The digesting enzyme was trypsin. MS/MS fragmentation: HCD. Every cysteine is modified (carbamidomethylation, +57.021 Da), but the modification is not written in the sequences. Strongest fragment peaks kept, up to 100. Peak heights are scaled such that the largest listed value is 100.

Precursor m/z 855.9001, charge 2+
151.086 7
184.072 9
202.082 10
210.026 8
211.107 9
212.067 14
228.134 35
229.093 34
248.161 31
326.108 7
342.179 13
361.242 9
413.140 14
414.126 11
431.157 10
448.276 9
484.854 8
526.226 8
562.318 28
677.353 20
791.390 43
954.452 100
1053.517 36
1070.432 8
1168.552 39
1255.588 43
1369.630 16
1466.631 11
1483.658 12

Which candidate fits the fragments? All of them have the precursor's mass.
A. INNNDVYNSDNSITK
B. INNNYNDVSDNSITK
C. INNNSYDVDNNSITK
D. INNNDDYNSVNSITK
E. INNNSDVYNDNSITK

(E)
The b and y ion matches total 10 for A, 10 for B, 11 for C, 9 for D and 14 for E.

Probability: 99%
Assigned peaks: y8 at 954.45 | y7 at 791.39 | y11 at 1255.59 | y10 at 1168.55 | y9 at 1053.52 | b2 at 228.13 | int NN at 229.09 | y2 at 248.16 | y5 at 562.32 | y6 at 677.35 | y12 at 1369.63 | b3 at 342.18 | y13 at 1483.66 | y13-NH3 at 1466.63 | int NS at 202.08 | y3 at 361.24 | y4 at 448.28 | b2-NH3 at 211.11 | int NS-H2O at 184.07 | b5-NH3 at 526.23